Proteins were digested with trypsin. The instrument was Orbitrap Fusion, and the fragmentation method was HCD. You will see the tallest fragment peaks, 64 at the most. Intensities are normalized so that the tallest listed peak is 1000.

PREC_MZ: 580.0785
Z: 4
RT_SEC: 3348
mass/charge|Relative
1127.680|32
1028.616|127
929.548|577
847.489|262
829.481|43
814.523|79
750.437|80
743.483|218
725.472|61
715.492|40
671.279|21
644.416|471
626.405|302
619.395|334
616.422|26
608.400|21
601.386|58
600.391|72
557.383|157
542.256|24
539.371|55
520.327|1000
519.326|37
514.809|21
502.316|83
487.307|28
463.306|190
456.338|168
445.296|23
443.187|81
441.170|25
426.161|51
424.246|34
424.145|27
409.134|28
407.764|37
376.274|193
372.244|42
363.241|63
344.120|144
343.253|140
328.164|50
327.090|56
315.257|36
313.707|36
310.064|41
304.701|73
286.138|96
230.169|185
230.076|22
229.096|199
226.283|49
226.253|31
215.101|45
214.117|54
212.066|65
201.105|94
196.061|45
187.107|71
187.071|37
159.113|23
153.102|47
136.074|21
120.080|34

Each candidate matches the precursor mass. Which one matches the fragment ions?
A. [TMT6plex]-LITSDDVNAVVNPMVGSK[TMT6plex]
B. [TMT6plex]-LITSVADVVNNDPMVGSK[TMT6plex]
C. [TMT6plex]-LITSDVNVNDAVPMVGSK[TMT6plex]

Answer: B, [TMT6plex]-LITSVADVVNNDPMVGSK[TMT6plex].

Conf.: confident, 99%
Annotated peaks: 520.33 (y3), 929.55 (b7), 644.42 (b4), 619.40 (y4), 626.41 (b4-H2O), 847.49 (y6), 743.48 (b5), 376.27 (y1), 463.31 (y2), 230.17 (cleaved tag), 456.34 (b2), 557.38 (b3), 344.12 (NND internal), 343.25 (b1), 1028.62 (b8), 286.14 (VAD internal), 502.32 (y3-H2O), 443.19 (VNND internal), 750.44 (y5), 814.52 (b6), 187.11 (SV internal), 725.47 (b5-H2O), 601.39 (y4-H2O), 539.37 (b3-H2O), 214.12 (VN internal), 215.10 (DV internal), 829.48 (y6-H2O), 715.49 (a5), 187.07 (AD internal), 315.26 (a1), 424.25 (y6++), 1127.68 (b9), 616.42 (a4), 441.17 (NNDP internal), 445.30 (y2-H2O), 159.11 (SV-CO internal), 230.08 (ND internal)